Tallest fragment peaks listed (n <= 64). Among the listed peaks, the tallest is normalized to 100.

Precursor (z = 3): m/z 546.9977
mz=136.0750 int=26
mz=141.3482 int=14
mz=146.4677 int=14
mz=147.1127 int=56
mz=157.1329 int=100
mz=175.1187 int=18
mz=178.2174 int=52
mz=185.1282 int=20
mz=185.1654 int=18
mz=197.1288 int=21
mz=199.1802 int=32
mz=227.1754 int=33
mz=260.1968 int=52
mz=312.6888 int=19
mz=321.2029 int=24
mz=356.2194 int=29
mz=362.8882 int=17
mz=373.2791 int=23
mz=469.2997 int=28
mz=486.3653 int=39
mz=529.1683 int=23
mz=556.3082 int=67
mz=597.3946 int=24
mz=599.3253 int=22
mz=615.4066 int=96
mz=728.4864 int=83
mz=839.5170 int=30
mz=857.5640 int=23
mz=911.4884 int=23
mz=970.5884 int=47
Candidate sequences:
* ALKDQINQLELLLK	99%
Chemical formula: C74H131N19O22
Precursor mass error: -0.2 ppm
Explained intensity: 73%
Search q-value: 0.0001
Protein: Golgin subfamily A member 4 (GOLGA4, Q13439)
Protein's organism: Homo sapiens
Order not shown by the fragments: A1-L2, K3-Q5, N7-Q8
Peak identities:
- 147.11: y1 +K
- 260.20: y2 +L
- 373.28: y3 +L
- 486.37: y4 +L
- 615.41: y5 +E
- 728.49: y6 +L
- 970.59: y8 +NQ
- 185.13: b2 +AL
- 556.31: b5 +KDQ
- 911.49: b8 +INQ
- 597.39: y5-H2O
- 839.52: y7-NH3
- 157.13: a2
- 199.18: internal-LL-CO
- 227.18: internal-LL
- 356.22: internal-LEL
- 469.30: internal-LELL

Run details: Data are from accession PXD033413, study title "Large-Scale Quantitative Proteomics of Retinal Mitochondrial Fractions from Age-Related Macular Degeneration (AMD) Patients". Sample species: Homo sapiens. Sample conditions: material: retinal pigment epithelium, organelle-enriched fraction; clinical group: early AMD (Minnesota Grading System stage 2). The proteins had been digested by trypsin. Acquisition instrument: Orbitrap Fusion Lumos.